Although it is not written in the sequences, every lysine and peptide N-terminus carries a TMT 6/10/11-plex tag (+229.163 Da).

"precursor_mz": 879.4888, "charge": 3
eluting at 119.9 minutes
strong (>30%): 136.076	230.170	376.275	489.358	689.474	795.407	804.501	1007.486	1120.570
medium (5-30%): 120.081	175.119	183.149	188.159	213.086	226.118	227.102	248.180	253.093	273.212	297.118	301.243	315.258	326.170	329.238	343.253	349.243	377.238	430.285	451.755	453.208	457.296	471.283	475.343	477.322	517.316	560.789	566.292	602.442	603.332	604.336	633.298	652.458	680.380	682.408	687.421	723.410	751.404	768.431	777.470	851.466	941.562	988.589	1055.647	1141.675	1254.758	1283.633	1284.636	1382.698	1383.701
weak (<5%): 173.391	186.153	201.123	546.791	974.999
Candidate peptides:
#1 ISSYDPDIYVLSIHDSIIK (very strong)
Modified residues: only the fixed ones; Formula: C116[13C]8H196N24[15N]2O36; Monoisotopic mass: 2635.4515 Da; Error: -2.6 ppm; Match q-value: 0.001; Organism: Drosophila melanogaster; Measured neutral mass: 2635.445 Da
Fragment matches: 136.076 immonium Y, 201.123 internal LS, 213.086 internal DP, 230.170 intact tag, 253.093 internal HD, 315.258 a1, 326.170 internal PDI, 343.253 b1, 376.275 y1, 430.285 b2, 453.208 internal SIHD, 471.283 y6 2+, 489.358 y2, 517.316 b3, 602.442 y3, 680.380 b4, 689.474 y4, 795.407 b5, 804.501 y5, 941.562 y6, 1007.486 b7, 1120.570 b8, 1141.675 y8, 1254.758 y9, 1283.633 b9, 1284.636 b9 M+1, 1382.698 b10, 1383.701 b10 M+1

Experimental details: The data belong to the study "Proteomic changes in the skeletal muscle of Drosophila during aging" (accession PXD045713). In terms of species, the sample is from Drosophila melanogaster. Proteins were digested with trypsin. Fragmentation by HCD; spectra measured on Orbitrap Fusion.